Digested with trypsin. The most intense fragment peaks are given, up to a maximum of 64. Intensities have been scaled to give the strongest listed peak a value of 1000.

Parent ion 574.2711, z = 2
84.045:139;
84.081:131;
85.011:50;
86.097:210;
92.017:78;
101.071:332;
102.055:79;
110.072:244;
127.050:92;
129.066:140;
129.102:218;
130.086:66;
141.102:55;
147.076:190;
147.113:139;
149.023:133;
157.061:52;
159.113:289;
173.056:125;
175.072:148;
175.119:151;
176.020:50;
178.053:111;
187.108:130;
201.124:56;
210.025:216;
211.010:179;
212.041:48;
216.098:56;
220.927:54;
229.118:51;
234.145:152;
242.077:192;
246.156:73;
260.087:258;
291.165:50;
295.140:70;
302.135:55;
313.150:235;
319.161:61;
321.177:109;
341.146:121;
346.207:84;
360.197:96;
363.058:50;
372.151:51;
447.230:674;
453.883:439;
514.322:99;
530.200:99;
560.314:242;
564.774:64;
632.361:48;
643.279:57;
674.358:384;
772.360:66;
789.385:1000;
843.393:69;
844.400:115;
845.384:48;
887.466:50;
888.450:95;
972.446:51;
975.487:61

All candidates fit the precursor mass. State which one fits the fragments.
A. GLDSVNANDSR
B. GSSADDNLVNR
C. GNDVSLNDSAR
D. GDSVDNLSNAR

D, that is, GDSVDNLSNAR.

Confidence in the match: very strong
Interpreted peaks: immonium L/I at 86.097, SV-28 internal at 159.113, b2 at 173.056, y1 at 175.119, SV internal at 187.108, LS internal at 201.124, b3-18 at 242.077, y2 at 246.156, b3 at 260.087, DSV internal at 302.135, b4-18 at 341.146, y3 at 360.197, y4 at 447.230, y5 at 560.314, y6 at 674.358, y7-17 at 772.360, y7 at 789.385, y8 at 888.450, y9 at 975.487